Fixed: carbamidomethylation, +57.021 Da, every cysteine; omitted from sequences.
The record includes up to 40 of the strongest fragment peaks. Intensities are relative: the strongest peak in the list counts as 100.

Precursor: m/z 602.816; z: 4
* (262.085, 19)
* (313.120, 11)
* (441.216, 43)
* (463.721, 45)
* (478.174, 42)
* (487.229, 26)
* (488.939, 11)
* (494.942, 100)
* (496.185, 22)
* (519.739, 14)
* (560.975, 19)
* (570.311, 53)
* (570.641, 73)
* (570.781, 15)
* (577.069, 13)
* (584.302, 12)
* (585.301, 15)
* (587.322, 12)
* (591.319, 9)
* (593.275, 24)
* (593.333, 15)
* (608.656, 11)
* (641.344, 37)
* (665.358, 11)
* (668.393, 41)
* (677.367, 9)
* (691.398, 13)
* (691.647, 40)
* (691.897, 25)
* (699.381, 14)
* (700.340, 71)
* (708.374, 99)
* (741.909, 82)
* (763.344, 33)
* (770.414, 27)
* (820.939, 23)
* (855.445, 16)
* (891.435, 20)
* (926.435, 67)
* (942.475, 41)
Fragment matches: y8++ (463.721), y4 (487.229), b13+++ (494.942), b15+++ (570.311), b15+++ iso1 (570.641), b17+++ (641.344), b12++ (668.393), y6 (700.340), b13++ (741.909), y8 (926.435)
Candidate: LKDILRPPPTGFM(ox)PENVAHPY
Confidence: about even, 60%
Precursor neutral mass: 2407.235 Da

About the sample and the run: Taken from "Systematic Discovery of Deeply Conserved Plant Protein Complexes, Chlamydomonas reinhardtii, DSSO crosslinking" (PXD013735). Source species: Chlamydomonas reinhardtii. Experimental condition: run type: fraction series; strain: UTEX 90; material: whole-cell native extract; treatment: DSSO crosslinking (0.5 mM, 1 hour); extract: size exclusion chromatography fraction of native extract; fraction: SEC fraction 6. The enzyme used for digestion was chymotrypsin. The peptide ions were fragmented by CID; the mass spectrometer was Orbitrap Fusion Lumos.